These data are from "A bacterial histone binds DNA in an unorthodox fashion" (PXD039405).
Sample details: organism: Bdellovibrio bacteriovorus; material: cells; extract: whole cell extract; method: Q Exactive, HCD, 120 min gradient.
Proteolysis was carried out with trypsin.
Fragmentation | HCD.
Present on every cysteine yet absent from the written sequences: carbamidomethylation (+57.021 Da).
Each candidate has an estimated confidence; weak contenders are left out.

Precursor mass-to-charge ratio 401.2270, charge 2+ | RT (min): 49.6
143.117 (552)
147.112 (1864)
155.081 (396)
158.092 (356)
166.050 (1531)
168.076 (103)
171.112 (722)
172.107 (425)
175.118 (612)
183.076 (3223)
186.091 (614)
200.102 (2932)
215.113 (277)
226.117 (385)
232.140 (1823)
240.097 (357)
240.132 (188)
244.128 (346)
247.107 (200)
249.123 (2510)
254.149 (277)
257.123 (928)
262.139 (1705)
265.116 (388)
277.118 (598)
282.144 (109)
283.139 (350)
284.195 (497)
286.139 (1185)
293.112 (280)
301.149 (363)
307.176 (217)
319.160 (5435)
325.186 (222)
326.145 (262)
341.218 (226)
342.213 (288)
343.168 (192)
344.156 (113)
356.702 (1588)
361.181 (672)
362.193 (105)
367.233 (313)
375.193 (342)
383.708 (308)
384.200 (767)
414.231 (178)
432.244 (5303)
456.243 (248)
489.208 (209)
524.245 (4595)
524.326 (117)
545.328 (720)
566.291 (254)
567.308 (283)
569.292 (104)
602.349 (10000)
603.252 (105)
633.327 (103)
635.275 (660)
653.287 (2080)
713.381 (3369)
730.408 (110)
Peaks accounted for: 143.12 internal GI-CO | 147.11 y1 | 171.11 internal GI | 172.11 a2 | 183.08 b2-NH3 | 200.10 b2 | 240.10 b3-NH3 | 244.13 y2-H2O | 257.12 b3 | 262.14 y2 | 284.20 internal GIL | 286.14 internal LGD | 301.15 y3-H2O | 319.16 y3 | 341.22 internal GILG | 356.70 y7-H2O(2+) | 414.23 y4-H2O | 432.24 y4 | 545.33 y5 | 602.35 y6 | 713.38 y7-NH3 | 730.41 y7
Best candidate: AQGILGDK
Estimated probability: 99%
PTMs: none
Monoisotopic mass: 800.4392 Da
Mass error: +0.3 ppm
Share of listed intensity explained: 64%
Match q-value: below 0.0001
Residues the ladder does not order: none